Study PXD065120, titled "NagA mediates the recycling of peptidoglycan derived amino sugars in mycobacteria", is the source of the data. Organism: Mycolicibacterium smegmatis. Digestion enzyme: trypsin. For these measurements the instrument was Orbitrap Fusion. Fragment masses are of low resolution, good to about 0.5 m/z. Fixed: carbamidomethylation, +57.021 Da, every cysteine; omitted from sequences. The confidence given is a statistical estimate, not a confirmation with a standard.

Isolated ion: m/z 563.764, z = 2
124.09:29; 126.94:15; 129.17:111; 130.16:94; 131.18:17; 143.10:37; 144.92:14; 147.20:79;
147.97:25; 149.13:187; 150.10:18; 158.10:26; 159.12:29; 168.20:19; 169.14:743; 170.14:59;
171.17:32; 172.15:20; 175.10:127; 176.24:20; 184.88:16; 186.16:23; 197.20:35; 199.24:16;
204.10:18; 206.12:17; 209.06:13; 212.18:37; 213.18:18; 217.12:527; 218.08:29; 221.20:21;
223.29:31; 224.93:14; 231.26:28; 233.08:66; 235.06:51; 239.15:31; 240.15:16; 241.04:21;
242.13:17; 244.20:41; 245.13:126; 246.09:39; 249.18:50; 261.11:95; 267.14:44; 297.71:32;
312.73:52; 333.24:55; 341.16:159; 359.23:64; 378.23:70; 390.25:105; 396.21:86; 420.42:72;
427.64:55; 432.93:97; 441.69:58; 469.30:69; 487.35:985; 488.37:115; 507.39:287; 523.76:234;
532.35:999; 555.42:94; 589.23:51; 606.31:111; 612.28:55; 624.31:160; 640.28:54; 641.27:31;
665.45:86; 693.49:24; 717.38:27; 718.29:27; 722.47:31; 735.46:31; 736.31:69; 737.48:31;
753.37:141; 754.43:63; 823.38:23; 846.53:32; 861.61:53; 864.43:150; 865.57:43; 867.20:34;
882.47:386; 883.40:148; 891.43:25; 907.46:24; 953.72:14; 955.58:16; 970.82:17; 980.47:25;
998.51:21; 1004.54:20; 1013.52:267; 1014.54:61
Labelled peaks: [(129.17, "y1-H2O+"), (147.20, "y1+"), (217.12, "a2+"), (244.20, "y5++"), (245.13, "b2+"), (312.73, "y6++"), (333.24, "y3+"), (390.25, "y4+"), (432.93, "y8-H2O++"), (469.30, "y5-H2O+"), (487.35, "y5+"), (488.37, "y5+ 13C"), (507.39, "y9++"), (606.31, "y6-H2O+"), (612.28, "a5+"), (624.31, "y6+"), (640.28, "b5+"), (735.46, "y7-H2O+"), (753.37, "y7+"), (754.43, "y7+ 13C"), (823.38, "a8+"), (864.43, "y8-H2O+"), (865.57, "y8-H2O+ 13C"), (882.47, "y8+"), (883.40, "y8+ 13C"), (980.47, "b9+"), (1013.52, "y9+"), (1014.54, "y9+ 13C")]
Proposed sequence: LMEEHPGGEK
Reliability: 99%
Formula: C47H75N13O17S | Calculated monoisotopic mass: 1125.5125 Da | Bond coverage: 8 of 9 | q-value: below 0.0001 | Taxon: Mycolicibacterium smegmatis | Measured neutral mass: 1125.513 Da | Stretches of unproven order: G8-E9